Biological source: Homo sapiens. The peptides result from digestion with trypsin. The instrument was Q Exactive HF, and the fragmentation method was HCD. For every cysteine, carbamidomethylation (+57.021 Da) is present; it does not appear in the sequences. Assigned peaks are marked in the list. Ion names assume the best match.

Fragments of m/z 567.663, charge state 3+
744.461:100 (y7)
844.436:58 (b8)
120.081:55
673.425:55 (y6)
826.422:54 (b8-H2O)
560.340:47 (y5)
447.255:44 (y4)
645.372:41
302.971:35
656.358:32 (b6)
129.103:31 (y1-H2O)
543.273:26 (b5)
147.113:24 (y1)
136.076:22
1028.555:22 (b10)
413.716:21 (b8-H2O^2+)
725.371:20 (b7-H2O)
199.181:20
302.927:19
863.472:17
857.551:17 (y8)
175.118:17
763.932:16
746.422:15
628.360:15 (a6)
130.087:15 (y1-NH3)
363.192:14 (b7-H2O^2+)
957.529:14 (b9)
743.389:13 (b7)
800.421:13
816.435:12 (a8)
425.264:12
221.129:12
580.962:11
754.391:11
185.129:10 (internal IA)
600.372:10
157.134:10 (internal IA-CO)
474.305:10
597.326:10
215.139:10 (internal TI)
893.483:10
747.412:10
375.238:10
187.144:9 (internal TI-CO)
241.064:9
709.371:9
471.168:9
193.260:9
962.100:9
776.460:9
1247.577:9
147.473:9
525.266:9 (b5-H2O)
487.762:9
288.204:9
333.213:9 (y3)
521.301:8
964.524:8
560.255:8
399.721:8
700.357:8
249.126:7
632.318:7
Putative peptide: ARPMSLSTIAILNSVK [firm]
Modifications: none
Molecular formula: C74H133N21O22S
Bonds covered: 10 of 15
Protein: Condensin-2 complex subunit D3 (NCAPD3, P42695)
Location: 1344-1359
Species: Homo sapiens
Order not shown by the fragments: A1-S5, S14-V15